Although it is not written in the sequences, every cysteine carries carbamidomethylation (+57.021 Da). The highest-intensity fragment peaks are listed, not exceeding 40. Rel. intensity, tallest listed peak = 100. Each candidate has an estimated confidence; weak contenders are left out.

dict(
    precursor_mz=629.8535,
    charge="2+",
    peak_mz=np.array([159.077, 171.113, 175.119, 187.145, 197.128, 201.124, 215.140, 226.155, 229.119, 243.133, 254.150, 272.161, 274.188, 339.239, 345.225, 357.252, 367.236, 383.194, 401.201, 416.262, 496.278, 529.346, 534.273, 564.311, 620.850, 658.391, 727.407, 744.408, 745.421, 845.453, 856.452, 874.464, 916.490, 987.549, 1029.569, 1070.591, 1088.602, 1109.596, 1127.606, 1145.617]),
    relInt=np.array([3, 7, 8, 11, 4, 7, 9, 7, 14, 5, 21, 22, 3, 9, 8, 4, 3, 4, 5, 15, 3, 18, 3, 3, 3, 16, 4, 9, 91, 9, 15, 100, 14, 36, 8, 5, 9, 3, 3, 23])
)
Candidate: LGTLESELAAVR (confidence 0.99)
PTMs: none
Formula: C54H95N15O19
Precursor mass error: -0.3 ppm
Share of listed intensity explained: 83%
Bond coverage: 11 of 11
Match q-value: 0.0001
Source protein: Formin-like protein isoform X1 (LOC113501774, A0A7E5WDR9)
Protein's organism: Trichoplusia ni
Order not shown by the fragments: none
Peaks accounted for:
874.464,y8
745.421,y7
987.549,y9
1145.617,y11
272.161,b3
254.150,b3-H2O
529.346,y5
658.391,y6
416.262,y4
856.452,y8-H2O
187.145,internal TL-CO
215.140,internal TL
1088.602,y10
175.119,y1
345.225,y3
171.113,b2
243.133,internal LE
1070.591,y10-H2O
401.201,internal GTLE
197.128,internal TL-H2O
727.407,y7-H2O
496.278,b5-H2O
367.236,b4-H2O
564.311,y11-H2O++
274.188,y2
159.077,internal GT
1127.606,y11-H2O
620.850,precursor-H2O++

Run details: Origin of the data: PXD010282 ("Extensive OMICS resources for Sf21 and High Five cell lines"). Organisms in this study: Spodoptera frugiperda and Trichoplusia ni. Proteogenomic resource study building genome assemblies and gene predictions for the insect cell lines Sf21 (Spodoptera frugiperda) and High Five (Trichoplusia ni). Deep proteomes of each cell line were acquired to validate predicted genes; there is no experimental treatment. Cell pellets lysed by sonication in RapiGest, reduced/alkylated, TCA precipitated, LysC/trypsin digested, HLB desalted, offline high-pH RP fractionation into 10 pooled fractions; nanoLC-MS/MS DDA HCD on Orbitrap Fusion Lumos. Sample conditions: strain: High Five; material: cells; extract: tryptic peptides, high pH reversed-phase prefractionated; method: MaxQuant Andromeda peak list, HCD FTMS. The protein sample was treated with trypsin for digestion. Fragments with a clear isotope pattern were recalculated as singly charged ions.